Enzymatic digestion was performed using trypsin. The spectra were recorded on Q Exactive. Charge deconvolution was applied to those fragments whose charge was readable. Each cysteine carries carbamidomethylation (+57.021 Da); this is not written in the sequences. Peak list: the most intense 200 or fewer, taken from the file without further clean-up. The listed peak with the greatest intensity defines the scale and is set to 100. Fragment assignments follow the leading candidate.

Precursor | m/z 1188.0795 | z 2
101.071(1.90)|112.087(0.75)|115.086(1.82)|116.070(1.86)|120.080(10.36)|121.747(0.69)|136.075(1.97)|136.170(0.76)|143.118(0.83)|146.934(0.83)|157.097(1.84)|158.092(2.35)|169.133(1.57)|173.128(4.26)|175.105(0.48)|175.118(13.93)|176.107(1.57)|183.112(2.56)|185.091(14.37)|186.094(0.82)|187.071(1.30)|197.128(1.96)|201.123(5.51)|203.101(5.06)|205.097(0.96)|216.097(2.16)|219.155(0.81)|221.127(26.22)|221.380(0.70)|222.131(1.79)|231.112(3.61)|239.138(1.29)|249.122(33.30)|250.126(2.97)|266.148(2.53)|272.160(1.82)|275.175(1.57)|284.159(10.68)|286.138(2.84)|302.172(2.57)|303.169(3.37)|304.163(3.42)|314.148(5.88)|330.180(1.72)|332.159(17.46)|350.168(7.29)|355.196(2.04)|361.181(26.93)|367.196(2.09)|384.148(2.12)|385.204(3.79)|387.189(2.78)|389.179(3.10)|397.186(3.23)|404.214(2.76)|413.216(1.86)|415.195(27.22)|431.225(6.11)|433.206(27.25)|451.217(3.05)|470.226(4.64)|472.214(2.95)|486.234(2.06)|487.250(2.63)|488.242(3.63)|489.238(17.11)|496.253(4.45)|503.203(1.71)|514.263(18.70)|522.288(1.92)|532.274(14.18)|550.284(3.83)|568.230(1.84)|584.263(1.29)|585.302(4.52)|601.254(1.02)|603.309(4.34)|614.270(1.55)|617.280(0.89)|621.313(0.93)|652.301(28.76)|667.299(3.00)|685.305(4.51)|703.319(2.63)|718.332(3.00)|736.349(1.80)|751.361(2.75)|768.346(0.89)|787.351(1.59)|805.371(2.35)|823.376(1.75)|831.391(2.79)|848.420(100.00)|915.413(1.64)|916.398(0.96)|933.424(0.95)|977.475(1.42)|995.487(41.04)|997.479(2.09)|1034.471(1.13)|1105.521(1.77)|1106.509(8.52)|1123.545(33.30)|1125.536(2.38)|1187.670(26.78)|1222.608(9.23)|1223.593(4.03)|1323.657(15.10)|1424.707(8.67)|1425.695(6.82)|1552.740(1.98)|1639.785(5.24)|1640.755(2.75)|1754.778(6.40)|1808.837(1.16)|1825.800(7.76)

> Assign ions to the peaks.
175.118 y1 | 304.163 y2 | 361.181 y3 | 489.238 y4 | 652.301 y5 | 751.361 y6 | 848.420 y7 | 995.487 y8 | 1123.545 y9 | 1222.608 y10 | 1323.657 y11 | 1424.707 y12 | 1639.785 y14 | 249.122 b2 | 350.168 b3 | 451.217 b4 | 550.284 b5 | 621.313 b6 | 736.349 b7 | 823.376 b8 | 158.092 y1-NH3 | 472.214 y4-NH3 | 831.391 y7-NH3 | 977.475 y8-H2O | 1105.521 y9-H2O | 1106.509 y9-NH3 | 1808.837 y16-NH3 | 231.112 b2-H2O | 332.159 b3-H2O | 433.206 b4-H2O | 532.274 b5-H2O | 603.309 b6-H2O | 718.332 b7-H2O | 805.371 b8-H2O | 933.424 b9-H2O | 1034.471 b10-H2O | 221.127 a2 | 522.288 a5 | 169.133 int. PV-CO | 173.128 int. TV-CO | 175.105 int. TT-CO | 183.112 int. TV-H2O | 185.091 int. TT-H2O | 187.071 int. AD | 197.128 int. PV | 201.123 int. TV | 203.101 int. TT | 216.097 int. SQ | 272.160 int. TVA | 284.159 int. TTV-H2O | 286.138 int. VAD | 302.172 int. TTV | 101.071 immonium Q | 112.087 immonium R-NH3 | 120.080 immonium F | 136.075 immonium Y | 186.094 int. TT-H2O isotope | 222.131 a2 isotope | 250.126 b2 isotope

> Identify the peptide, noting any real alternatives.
{"TFTTVADSQTTVQFPVYQGER": "very strong, 99%"}

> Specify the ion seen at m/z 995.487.
The ion y8 accounts for m/z 995.487: the last 8 residues (FPVYQGER), charge 1+.

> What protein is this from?
non-chaperonin molecular chaperone ATPase (DASC09_016830, A0AAV5QHV0, Saccharomycopsis crataegensis), residues 428 to 448.